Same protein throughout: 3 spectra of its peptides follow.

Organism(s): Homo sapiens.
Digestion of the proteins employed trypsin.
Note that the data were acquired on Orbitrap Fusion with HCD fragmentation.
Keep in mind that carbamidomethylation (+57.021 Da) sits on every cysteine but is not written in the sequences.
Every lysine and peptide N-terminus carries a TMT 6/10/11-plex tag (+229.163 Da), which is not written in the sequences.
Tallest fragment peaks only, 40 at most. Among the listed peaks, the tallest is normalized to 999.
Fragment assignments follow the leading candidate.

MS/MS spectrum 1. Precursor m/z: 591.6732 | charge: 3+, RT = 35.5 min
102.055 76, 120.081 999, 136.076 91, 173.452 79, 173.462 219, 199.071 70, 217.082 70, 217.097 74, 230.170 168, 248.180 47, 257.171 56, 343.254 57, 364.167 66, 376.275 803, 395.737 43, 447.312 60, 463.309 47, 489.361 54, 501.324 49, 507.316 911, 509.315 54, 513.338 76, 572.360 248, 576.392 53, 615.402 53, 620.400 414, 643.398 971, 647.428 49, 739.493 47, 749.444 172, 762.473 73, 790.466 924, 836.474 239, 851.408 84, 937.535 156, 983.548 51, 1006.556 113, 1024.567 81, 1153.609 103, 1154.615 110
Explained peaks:
376.28	y1 +K
507.32	y2 +M
620.40	y3 +L
749.44	y4 +E
836.47	y5 +S
983.55	y6 +F
343.25	b1 +I
501.32	b3 +TG
572.36	b4 +A
643.40	b5 +A
790.47	b6 +F
937.54	b7 +F
1024.57	b8 +S
1153.61	b9 +E
1006.56	b8-H2O
615.40	a5
762.47	a6
199.07	int(SE-H2O)
217.08	int(SE)
102.06	immonium E
120.08	immonium F
230.17	tag ion
1154.62	b9 isotope
Assignment: ITGAAFFSELMK
Conf.: high

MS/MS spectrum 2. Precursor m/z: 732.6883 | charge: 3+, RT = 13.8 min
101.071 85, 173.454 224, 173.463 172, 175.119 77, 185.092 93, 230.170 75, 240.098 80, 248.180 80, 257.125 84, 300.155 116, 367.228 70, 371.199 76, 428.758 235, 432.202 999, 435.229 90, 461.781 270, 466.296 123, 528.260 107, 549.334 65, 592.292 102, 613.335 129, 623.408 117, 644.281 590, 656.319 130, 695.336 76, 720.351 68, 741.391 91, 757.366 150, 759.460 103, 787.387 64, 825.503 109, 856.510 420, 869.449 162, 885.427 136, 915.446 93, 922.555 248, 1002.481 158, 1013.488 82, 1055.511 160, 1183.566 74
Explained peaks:
175.12	y1 +R
432.20	y3 +PC
644.28	y5 +PD
757.37	y6 +I
885.43	y7 +Q
1013.49	y8 +Q
367.23	b1 +H
466.30	b2 +V
613.34	b3 +M[Oxidation]
741.39	b4 +Q
371.20	b4++
869.45	b5 +Q
435.23	b5++
1055.51	b7 +GE
528.26	b7++
1183.57	b8 +Q
592.29	b8++
656.32	b9++ +Q
720.35	b10++ +Q
549.33	b3-CH4SO
257.13	int(QQ)
101.07	immonium Q
230.17	tag ion
Assignment: HVM[Oxidation]QQGEQQQIPDPCR
Conf.: high

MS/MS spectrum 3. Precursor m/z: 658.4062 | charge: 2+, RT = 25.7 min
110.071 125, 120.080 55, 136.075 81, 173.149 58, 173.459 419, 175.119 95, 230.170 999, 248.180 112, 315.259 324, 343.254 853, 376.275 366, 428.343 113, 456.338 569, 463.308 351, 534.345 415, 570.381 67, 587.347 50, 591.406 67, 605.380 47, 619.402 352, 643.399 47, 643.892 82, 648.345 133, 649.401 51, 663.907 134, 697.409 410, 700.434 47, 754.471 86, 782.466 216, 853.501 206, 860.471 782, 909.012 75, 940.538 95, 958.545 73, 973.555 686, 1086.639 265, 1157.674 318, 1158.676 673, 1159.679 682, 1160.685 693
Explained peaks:
376.28	y1 +K
463.31	y2 +S
534.35	y3 +A
697.41	y4 +Y
860.47	y5 +Y
973.56	y6 +I
343.25	b1 +L
456.34	b2 +I
619.40	b3 +Y
782.47	b4 +Y
853.50	b5 +A
940.54	b6 +S
315.26	a1
428.34	a2
591.41	a3
754.47	a4
649.40	precursor-H2O++
136.08	immonium Y
230.17	tag ion
Assignment: LIYYASK
Conf.: high

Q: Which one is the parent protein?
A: Maestro heat-like repeat-containing protein family member 2B (MROH2B, Q7Z745).